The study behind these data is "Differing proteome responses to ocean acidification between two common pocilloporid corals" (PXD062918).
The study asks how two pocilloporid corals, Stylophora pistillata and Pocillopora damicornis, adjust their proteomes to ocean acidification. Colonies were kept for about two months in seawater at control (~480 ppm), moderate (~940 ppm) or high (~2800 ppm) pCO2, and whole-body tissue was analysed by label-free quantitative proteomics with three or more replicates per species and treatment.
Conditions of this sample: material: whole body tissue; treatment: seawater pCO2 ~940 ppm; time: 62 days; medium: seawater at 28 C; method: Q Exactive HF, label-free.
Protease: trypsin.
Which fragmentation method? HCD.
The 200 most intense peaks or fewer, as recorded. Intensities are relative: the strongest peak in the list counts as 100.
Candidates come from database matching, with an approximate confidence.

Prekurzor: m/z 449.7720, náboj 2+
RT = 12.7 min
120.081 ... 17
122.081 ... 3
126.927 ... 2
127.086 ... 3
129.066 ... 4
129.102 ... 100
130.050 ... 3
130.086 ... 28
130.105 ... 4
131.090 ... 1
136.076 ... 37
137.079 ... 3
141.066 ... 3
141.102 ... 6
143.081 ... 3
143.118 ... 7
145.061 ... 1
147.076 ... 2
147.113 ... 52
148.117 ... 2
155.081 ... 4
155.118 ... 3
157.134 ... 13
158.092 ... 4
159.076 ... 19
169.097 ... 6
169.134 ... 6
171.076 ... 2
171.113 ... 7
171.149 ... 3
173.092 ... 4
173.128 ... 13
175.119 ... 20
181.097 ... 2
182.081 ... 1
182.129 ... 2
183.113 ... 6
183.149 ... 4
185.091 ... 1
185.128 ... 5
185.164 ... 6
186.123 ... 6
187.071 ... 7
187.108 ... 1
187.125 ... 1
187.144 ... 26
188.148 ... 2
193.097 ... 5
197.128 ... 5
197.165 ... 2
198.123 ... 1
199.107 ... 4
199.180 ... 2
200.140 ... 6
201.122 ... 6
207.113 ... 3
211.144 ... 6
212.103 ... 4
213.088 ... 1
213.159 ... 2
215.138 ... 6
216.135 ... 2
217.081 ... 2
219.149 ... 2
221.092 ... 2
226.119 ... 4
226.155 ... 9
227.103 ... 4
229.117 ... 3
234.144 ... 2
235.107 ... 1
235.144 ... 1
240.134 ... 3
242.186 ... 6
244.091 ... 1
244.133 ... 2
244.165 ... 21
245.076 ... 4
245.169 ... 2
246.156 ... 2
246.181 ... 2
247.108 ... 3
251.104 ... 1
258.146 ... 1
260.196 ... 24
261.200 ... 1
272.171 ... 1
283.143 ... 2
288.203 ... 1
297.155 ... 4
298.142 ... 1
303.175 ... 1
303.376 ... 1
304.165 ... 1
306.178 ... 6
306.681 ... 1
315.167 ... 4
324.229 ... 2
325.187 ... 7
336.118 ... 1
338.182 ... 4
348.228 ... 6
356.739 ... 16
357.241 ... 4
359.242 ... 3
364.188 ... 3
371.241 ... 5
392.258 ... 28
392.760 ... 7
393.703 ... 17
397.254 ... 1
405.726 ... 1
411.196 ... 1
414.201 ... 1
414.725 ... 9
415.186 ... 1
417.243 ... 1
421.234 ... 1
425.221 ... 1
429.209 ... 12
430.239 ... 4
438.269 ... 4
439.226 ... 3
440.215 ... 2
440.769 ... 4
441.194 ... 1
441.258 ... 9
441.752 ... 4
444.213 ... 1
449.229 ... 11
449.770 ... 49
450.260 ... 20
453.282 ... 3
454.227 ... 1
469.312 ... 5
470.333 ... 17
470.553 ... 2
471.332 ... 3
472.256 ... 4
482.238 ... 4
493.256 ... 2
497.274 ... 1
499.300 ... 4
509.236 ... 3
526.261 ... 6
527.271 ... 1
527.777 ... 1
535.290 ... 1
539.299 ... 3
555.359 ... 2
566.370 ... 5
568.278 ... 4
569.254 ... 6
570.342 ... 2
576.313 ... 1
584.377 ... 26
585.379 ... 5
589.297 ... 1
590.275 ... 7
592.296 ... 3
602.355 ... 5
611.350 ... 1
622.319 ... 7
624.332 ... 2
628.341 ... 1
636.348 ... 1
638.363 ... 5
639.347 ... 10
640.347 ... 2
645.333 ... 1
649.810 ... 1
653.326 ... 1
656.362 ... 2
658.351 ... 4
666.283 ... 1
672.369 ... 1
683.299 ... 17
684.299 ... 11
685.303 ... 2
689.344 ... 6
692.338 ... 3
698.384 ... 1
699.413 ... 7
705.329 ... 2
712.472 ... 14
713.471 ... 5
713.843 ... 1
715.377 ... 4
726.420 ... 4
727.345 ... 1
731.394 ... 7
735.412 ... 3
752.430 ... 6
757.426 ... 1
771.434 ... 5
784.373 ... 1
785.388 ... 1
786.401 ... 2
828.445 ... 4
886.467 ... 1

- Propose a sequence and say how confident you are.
  1) DAKNPLLK (prob. 0.99)

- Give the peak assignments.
  129.102 y1-H2O, 147.113 y1, 449.770 parent²⁺, 130.086 y1-NH3, 392.258 y7²⁺, 584.377 y5, 260.196 y2, 159.076 a2, 470.333 y4, 356.739 y6²⁺, 712.472 y6, 429.209 b4, 639.347 b6, 441.258 parent-NH3²⁺, 187.071 b2, 325.187 internal-NPL, 622.319 b6-NH3, 392.760 y7²⁺ isotope, 526.261 b5, 348.228 y6-NH3²⁺, 752.430 b7, 242.186 y2-H2O, 713.471 y6 isotope, 585.379 y5 isotope, 357.241 y6²⁺ isotope, 438.269 internal-NPLL, 440.769 parent-H2O²⁺, 130.105 y1-H2O isotope, 315.167 b3, 297.155 b3-H2O, 509.236 b5-NH3, 453.282 internal-KNPL, 471.332 y4 isotope, 148.117 y1 isotope, 640.347 b6 isotope, 324.229 internal-PLL, 131.090 y1-NH3 isotope, 611.350 a6, 411.196 b4-H2O, 298.142 b3-NH3, 261.200 y2 isotope

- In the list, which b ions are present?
  b2, b3, b4, b5, b6 and b7.

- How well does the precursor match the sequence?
  m/z (calc) = 449.7715; error = +1.2 ppm.

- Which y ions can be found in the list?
  y1, y2, y4, y5, y6 and y7.